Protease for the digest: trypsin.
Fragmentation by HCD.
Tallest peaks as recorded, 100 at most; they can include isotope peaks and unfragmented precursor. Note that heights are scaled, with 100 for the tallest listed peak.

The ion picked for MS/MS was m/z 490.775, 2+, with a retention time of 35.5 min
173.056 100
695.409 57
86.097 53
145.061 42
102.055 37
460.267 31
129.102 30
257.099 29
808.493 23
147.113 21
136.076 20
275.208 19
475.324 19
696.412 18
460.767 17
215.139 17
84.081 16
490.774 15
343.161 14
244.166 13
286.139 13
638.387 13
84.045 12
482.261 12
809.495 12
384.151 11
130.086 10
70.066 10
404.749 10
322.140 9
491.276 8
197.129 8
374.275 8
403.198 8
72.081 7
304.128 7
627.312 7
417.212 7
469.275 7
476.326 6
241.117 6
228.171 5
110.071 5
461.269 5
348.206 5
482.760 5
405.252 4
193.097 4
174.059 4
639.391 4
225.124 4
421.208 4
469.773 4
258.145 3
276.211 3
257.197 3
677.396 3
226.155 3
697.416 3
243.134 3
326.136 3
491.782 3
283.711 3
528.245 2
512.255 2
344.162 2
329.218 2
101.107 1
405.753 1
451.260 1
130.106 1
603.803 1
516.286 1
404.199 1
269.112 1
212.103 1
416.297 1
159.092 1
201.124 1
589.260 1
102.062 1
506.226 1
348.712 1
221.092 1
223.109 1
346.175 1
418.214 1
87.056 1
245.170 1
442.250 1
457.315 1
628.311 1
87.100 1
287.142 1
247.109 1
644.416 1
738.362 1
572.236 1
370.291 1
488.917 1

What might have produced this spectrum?
[Carbamyl]-ELGYTVKK
Assignment confidence: near certain, 99%

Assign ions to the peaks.
72.081 is immonium V, 84.045 is immonium E-H2O, 84.081 is immonium K-NH3, 86.097 is immonium L/I, 87.100 is immonium L/I isotope, 101.107 is immonium K, 102.055 is immonium E, 129.102 is y1-H2O, 130.086 is y1-NH3, 130.106 is y1-H2O isotope, 136.076 is immonium Y, 145.061 is a1, 147.113 is y1, 173.056 is b1, 174.059 is b1 isotope, 193.097 is int GY-CO, 201.124 is int TV, 221.092 is int GY, 228.171 is int VK, 257.197 is y2-H2O, 258.145 is a2, 275.208 is y2, 276.211 is y2 isotope, 286.139 is b2, 287.142 is b2 isotope, 304.128 is int GYT-H2O, 322.140 is int GYT, 329.218 is int TVK, 343.161 is b3, 344.162 is b3 isotope, 348.206 is y6++, 374.275 is y3, 404.749 is y7++, 405.252 is y7++ isotope, 405.753 is y7++ 2nd isotope, 421.208 is int GYTV, 457.315 is y4-H2O, 475.324 is y4, 476.326 is y4 isotope, 482.261 is parent-NH3++, 482.760 is parent-NH3++ isotope, 490.774 is parent++, 491.276 is parent++ isotope, 491.782 is parent++ 2nd isotope, 506.226 is b4, 589.260 is b5-H2O, 638.387 is y5, 639.391 is y5 isotope, 677.396 is y6-H2O, 695.409 is y6, 696.412 is y6 isotope, 697.416 is y6 2nd isotope, 808.493 is y7, 809.495 is y7 isotope

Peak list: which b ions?
b1, b2, b3 and b4.

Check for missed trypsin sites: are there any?
Missed cleavage count: 1; located after K7.

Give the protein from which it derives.
Alpha-2-macroglobulin receptor-associated protein (LRPAP1, P30533), residues 333 to 340.

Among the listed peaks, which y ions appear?
y1, y2, y3, y4, y5, y6 and y7.